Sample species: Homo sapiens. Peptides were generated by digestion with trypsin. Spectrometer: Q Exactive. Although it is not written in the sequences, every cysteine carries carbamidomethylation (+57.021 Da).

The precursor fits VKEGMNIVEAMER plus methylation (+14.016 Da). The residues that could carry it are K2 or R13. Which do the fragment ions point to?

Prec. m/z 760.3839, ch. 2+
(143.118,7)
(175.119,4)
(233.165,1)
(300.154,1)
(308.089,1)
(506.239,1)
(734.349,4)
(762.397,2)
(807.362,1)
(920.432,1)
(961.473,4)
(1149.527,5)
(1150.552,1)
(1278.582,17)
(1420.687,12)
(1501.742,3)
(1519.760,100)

K2 accounts for y1 at 175.119, y10 at 1149.527 and y11 at 1278.582, which R13 cannot do. K2 is the modified position, so the peptide reads VK[+14.0157]EGMNIVEAMER.

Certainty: 90%
Labelled peaks:
* 1519.760 = precursor
* 1278.582 = y11
* 1420.687 = y12
* 1149.527 = y10
* 175.119 = y1
* 734.349 = y6
* 961.473 = y8
* 300.154 = internal-VEA
* 506.239 = y4